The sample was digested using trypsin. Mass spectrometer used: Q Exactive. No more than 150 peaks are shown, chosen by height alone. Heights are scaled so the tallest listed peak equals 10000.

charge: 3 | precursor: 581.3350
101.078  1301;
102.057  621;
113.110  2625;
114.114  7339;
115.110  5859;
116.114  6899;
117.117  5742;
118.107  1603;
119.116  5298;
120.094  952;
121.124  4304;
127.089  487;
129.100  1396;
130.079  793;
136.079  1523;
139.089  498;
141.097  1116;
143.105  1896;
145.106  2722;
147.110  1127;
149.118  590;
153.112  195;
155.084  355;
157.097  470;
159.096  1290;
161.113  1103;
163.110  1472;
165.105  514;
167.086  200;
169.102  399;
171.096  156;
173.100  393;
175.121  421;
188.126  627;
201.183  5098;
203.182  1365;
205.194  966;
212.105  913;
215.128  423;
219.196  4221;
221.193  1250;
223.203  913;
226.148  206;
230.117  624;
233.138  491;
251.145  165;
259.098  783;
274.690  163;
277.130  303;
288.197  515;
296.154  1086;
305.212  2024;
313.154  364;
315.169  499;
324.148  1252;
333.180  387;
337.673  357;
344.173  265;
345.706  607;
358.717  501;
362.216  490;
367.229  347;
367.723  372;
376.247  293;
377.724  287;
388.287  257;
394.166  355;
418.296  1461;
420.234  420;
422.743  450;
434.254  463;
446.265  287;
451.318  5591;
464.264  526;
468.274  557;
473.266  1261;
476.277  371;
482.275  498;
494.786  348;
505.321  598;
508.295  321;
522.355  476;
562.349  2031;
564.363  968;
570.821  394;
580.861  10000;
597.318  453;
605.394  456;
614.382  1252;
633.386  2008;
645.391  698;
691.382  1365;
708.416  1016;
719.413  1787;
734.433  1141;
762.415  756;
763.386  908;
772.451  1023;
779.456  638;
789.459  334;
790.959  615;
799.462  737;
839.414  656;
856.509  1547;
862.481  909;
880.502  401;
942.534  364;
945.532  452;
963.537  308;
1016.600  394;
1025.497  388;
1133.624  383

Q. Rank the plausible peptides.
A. {"[+304.2054]-LSGATQTAQEK[+304.2054]": "high, 99%"}

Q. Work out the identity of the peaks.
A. {"114.114": "reporter", "116.114": "reporter", "115.110": "reporter", "117.117": "reporter", "451.318": "y1+", "119.116": "reporter", "113.110": "reporter", "562.349": "b3+", "305.212": "intact tag", "633.386": "b4+", "118.107": "reporter", "418.296": "b1+", "734.433": "b5+", "708.416": "y3+", "779.456": "y4+", "345.706": "y3-H2O++", "605.394": "a4+", "945.532": "b7-H2O+", "880.502": "y5+", "963.537": "b7+"}